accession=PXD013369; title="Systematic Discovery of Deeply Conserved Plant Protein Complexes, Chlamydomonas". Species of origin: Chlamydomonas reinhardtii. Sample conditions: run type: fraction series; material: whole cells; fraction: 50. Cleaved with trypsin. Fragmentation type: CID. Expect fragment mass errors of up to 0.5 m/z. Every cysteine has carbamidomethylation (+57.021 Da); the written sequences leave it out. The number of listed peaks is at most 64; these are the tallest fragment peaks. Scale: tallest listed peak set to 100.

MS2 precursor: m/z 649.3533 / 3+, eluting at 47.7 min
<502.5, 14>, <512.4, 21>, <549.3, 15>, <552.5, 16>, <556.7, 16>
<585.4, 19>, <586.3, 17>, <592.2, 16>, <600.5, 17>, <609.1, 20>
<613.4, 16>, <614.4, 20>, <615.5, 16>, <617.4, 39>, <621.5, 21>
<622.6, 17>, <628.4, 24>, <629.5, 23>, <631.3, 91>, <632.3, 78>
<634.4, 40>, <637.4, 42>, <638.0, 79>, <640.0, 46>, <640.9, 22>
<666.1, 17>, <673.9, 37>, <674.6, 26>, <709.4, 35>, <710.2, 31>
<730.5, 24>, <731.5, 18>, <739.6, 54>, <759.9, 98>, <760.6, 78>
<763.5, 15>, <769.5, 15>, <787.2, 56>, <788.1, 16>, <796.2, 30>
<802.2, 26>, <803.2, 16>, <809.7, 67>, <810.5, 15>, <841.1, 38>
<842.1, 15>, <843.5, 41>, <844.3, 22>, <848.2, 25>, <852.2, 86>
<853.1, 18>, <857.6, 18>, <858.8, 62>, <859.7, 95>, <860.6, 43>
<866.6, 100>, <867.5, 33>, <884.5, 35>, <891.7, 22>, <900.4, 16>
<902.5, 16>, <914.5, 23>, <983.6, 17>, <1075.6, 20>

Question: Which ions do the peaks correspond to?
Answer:
617.4  y5
730.5  y6 +L
843.5  y7 +L
914.5  y8 +A
787.2  y15++
552.5  b11++
609.1  b12++ +L
852.2  b16++
900.4  b17++ or y17++
844.3  y7 isotope

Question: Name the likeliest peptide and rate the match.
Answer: M(ox)LLSAGDKTVALLCNVPK 0.99